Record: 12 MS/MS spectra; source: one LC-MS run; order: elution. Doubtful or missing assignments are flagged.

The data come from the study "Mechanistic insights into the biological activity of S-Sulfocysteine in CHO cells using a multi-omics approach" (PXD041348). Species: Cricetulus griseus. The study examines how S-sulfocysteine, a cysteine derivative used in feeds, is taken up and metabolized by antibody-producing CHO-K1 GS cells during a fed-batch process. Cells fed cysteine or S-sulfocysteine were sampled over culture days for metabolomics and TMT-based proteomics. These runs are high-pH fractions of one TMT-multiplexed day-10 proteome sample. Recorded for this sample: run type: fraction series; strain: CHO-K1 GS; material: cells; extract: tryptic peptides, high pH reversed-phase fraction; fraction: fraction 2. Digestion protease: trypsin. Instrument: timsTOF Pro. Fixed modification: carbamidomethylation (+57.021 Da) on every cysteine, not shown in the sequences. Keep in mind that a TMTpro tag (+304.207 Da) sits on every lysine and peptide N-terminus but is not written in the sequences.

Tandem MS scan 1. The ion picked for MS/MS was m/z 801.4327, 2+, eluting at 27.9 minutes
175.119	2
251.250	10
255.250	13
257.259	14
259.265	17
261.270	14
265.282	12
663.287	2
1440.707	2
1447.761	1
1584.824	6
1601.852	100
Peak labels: 175.119 [y1], 663.287 [y5], 1601.852 [parent]
Peptide call: KSDQACER
Estimated confidence: 80%

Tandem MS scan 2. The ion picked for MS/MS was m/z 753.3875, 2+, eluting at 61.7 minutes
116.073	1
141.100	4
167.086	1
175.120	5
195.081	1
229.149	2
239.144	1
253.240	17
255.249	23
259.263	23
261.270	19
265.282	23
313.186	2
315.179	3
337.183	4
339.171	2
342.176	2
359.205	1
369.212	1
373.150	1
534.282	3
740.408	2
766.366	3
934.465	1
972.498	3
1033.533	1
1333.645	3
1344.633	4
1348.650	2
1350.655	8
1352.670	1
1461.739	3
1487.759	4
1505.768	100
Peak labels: 175.120 [y1], 359.205 [y3], 740.408 [y7], 972.498 [y9], 534.282 [b2], 934.465 [b6], 1033.533 [b7], 342.176 [y3-NH3], 1505.768 [parent]
Peptide call: NDMTPAVNPSR
Estimated confidence: 90%
Backbone bonds with an ion: 6 of 10
Specificity: one end was not made by the enzyme

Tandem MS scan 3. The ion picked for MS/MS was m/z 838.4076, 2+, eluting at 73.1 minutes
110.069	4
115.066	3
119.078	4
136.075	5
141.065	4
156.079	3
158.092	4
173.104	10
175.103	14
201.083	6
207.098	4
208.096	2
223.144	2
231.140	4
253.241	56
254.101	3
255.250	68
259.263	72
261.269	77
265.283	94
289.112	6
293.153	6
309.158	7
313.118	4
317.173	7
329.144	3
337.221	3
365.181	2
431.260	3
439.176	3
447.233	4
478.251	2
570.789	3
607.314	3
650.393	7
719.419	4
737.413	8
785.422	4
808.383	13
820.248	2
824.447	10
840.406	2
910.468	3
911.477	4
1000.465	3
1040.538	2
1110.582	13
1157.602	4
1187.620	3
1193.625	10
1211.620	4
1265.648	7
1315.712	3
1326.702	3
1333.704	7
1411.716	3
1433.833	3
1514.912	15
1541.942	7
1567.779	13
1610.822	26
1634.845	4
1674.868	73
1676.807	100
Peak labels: 650.393 [b3], 737.413 [b4], 824.447 [b5], 911.477 [b6], 1110.582 [b8], 1211.620 [b9], 289.112 [y3-H2O], 1193.625 [b9-H2O], 1265.648 [b10-NH3]
Peptide call: TLMSSSQATASSSN
Estimated confidence: 70%

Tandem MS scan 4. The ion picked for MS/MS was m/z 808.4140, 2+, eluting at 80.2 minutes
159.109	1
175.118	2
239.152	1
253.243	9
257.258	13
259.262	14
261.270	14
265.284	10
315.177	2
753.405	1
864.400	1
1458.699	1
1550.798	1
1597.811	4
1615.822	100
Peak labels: 175.118 [y1], 753.405 [b4], 1615.822 [parent]
Peptide call: DFSVSQAEVSSR
Estimated confidence: 60%

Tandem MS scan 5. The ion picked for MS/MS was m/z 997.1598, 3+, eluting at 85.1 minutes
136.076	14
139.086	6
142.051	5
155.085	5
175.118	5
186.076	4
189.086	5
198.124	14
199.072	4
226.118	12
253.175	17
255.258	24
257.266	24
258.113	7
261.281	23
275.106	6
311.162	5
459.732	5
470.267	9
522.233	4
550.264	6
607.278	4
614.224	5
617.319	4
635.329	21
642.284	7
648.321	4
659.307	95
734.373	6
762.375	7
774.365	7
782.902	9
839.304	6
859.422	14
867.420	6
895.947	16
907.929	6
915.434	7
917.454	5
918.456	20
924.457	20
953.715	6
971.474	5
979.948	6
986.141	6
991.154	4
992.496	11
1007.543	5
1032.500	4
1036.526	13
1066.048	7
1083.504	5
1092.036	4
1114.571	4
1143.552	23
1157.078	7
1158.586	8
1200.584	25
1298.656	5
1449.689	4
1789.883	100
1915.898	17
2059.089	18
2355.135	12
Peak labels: 175.118 [y1], 659.307 [y6], 859.422 [y8], 1789.883 [y18], 1036.526 [y21 2+], 2355.135 [y24], 635.329 [b4], 918.456 [b7], 1143.552 [b9], 1200.584 [b10], 642.284 [y6-NH3], 915.434 [y19-NH3 2+], 617.319 [b4-H2O], 1449.689 [b13-H2O], 991.154 [parent-H2O 3+], 198.124 [PQ-CO internal], 226.118 [PQ internal], 550.264 [P[+15.9949]GPQGP internal]
Peptide call: GDTGP[+15.9949]P[+15.9949]GPQGPP[+15.9949]GPQGPNGLSIP[+15.9949]GEQGR
Estimated confidence: 30%

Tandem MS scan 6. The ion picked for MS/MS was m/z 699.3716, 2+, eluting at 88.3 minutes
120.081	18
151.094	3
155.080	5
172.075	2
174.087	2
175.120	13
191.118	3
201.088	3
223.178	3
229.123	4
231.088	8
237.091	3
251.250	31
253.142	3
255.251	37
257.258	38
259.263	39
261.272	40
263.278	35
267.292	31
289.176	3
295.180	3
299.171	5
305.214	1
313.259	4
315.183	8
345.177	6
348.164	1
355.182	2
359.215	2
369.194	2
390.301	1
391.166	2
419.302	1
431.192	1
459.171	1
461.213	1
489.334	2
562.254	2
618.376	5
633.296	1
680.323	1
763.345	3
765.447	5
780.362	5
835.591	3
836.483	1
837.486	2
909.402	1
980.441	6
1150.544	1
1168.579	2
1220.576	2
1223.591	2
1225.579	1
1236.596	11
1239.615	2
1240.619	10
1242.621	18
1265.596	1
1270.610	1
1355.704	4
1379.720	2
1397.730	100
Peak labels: 175.120 [y1], 461.213 [y4], 562.254 [y5], 633.296 [y6], 780.362 [y7], 909.402 [y8], 980.441 [y9], 489.334 [b2], 618.376 [b3], 765.447 [b4], 836.483 [b5], 763.345 [y7-NH3], 390.301 [a1], 1397.730 [parent], 120.081 [Imm-F], 305.214 [whole tag]
Peptide call: LAEFATGNDR
Estimated confidence: 90%
Backbone bonds with an ion: 7 of 9
Specificity: one end was not made by the enzyme

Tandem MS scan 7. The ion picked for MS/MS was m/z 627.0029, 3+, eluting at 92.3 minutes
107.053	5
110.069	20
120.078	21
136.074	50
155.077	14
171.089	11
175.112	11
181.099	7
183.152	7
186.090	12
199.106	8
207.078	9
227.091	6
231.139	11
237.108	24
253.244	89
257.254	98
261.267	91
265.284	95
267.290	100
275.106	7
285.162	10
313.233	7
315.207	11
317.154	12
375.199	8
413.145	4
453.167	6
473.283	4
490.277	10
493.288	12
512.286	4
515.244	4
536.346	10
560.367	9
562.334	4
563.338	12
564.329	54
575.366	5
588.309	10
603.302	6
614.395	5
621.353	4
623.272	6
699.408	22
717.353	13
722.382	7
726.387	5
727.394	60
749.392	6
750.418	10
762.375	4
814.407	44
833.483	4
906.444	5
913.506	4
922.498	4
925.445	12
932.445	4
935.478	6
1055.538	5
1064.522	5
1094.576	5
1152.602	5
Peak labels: 473.283 [y4], 588.309 [y5], 717.353 [y6], 814.407 [y7], 1055.538 [y9], 1152.602 [y10], 493.288 [b2], 564.329 [b3], 727.394 [b4], 925.445 [y8-NH3], 136.074 [Imm-Y]
Peptide call: TSAYPLQPEDANLR
Estimated confidence: 99%
Backbone bonds with an ion: 8 of 13
Specificity: one end was not made by the enzyme

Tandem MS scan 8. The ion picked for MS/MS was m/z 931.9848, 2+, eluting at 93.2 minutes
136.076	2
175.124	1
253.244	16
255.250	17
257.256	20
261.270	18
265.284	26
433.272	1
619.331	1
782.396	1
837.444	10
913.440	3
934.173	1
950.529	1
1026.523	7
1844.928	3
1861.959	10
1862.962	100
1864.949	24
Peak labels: 837.444 [y4], 950.529 [y5], 433.272 [b1], 619.331 [b3], 782.396 [b4], 913.440 [b5], 1026.523 [b6], 1862.962 [parent], 136.076 [Imm-Y]
Peptide call: QGEYMIPCEK
Estimated confidence: 90%
Backbone bonds with an ion: 5 of 9
Specificity: one end was not made by the enzyme

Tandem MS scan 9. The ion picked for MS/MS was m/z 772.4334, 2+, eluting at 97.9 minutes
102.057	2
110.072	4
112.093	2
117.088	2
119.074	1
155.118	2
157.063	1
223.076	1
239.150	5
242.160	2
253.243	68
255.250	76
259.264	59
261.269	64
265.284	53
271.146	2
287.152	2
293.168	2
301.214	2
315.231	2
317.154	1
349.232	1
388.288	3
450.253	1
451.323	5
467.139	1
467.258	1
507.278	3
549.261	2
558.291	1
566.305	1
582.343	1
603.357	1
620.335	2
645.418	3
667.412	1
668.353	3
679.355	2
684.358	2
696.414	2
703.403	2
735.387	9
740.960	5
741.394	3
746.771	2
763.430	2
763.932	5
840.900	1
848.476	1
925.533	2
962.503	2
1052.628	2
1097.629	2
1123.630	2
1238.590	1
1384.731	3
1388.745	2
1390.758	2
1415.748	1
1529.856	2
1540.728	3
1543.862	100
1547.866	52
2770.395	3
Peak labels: 451.323 [y1], 696.414 [y3], 507.278 [b2], 735.387 [b4], 848.476 [b5], 962.503 [b6], 763.430 [parent-H2O 2+], 763.932 [parent-NH3 2+]
Peptide call: SDIDLNMK
Estimated confidence: 50%

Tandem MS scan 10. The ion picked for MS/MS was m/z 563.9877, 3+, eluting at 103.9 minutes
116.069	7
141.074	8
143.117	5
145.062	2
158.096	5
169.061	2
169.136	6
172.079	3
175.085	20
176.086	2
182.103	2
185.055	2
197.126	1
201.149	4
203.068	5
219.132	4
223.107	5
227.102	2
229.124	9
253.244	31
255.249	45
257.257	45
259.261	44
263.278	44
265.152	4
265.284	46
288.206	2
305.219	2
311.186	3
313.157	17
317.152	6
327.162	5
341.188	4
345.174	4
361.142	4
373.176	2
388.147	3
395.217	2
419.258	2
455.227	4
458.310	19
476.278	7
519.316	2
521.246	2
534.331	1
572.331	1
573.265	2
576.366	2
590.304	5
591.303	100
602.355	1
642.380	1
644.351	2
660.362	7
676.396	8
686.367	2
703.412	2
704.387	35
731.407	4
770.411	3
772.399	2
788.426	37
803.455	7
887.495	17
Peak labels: 288.206 [y2], 201.149 [y3 2+], 458.310 [y4], 660.362 [y6], 731.407 [y7], 788.426 [y8], 887.495 [y9], 419.258 [b1], 476.278 [b2], 591.303 [b3], 704.387 [b4], 803.455 [b5], 770.411 [y8-H2O], 686.367 [b4-H2O], 676.396 [a4]
Peptide call: NGDIVVGASDGIIR
Estimated confidence: 99%
Backbone bonds with an ion: 11 of 13
Specificity: one end was not made by the enzyme

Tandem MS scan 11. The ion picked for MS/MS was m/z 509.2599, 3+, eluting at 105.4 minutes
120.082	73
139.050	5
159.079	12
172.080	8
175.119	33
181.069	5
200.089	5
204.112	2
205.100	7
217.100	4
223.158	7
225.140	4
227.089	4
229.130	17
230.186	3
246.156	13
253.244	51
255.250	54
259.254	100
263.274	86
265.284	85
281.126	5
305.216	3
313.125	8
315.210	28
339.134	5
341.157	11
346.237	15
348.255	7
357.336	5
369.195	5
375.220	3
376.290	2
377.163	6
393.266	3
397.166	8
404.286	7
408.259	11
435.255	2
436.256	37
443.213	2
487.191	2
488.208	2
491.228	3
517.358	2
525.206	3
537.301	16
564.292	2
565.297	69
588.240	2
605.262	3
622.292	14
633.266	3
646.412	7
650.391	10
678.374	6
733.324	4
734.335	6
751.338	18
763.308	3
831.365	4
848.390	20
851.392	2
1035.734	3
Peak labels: 175.119 [y1], 246.156 [y2], 622.292 [y5], 751.338 [y6], 848.390 [y7], 436.256 [b1], 565.297 [b2], 229.130 [y2-NH3], 491.228 [y4-NH3], 605.262 [y5-NH3], 733.324 [y6-H2O], 831.365 [y7-NH3], 408.259 [a1], 537.301 [a2], 650.391 [a3], 120.082 [Imm-F], 305.216 [whole tag]
Peptide call: MELPENFDAR
Estimated confidence: 99%
Backbone bonds with an ion: 7 of 9
Specificity: one end was not made by the enzyme

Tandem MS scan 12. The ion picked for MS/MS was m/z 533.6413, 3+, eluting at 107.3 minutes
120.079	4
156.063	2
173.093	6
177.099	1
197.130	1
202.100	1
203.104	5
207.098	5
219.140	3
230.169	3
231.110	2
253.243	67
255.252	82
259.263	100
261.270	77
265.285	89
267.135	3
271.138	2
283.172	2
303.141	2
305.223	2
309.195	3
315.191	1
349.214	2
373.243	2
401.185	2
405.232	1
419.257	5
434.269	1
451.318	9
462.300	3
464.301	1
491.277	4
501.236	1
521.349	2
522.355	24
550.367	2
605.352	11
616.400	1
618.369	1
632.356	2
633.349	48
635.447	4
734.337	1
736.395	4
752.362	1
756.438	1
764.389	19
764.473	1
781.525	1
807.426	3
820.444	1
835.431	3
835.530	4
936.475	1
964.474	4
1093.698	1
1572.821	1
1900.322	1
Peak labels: 451.318 [y1], 522.355 [y2], 635.447 [y3], 764.473 [y4], 835.530 [y5], 419.257 [b1], 633.349 [b3], 764.389 [b4], 835.431 [b5], 964.474 [b6], 605.352 [a3], 736.395 [a4], 936.475 [a6]
Peptide call: NDVMAELAK
Estimated confidence: 99%
Backbone bonds with an ion: 7 of 8
Specificity: one end was not made by the enzyme